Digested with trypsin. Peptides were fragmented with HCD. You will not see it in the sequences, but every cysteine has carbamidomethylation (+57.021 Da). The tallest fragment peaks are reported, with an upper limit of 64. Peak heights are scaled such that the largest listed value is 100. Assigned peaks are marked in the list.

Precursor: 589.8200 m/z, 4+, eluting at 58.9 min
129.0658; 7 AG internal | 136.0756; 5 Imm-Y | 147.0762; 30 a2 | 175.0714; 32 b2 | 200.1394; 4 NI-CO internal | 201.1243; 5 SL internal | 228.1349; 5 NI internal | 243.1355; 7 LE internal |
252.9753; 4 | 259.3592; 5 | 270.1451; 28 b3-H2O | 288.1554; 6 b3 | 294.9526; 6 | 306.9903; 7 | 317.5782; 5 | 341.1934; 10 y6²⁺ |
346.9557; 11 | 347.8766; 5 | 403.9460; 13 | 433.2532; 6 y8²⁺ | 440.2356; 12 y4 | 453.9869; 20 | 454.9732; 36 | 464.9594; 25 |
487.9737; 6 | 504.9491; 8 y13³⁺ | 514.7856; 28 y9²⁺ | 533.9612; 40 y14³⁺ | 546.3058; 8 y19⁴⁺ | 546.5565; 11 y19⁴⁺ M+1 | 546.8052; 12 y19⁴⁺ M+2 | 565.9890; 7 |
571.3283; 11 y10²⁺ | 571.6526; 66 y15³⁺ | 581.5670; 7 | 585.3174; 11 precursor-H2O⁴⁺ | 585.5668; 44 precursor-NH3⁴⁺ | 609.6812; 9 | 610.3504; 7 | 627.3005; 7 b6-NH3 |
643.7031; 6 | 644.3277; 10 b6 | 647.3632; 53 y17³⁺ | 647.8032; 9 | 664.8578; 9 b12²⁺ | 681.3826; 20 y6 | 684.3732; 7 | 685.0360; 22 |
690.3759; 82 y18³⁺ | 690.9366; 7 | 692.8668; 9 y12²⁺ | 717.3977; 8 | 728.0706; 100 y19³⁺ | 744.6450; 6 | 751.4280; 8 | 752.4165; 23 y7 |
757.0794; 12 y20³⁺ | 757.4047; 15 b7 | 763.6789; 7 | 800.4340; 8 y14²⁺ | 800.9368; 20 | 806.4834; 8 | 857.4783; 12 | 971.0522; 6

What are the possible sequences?
SSLENIISKDQLYLALQHAGR (99%)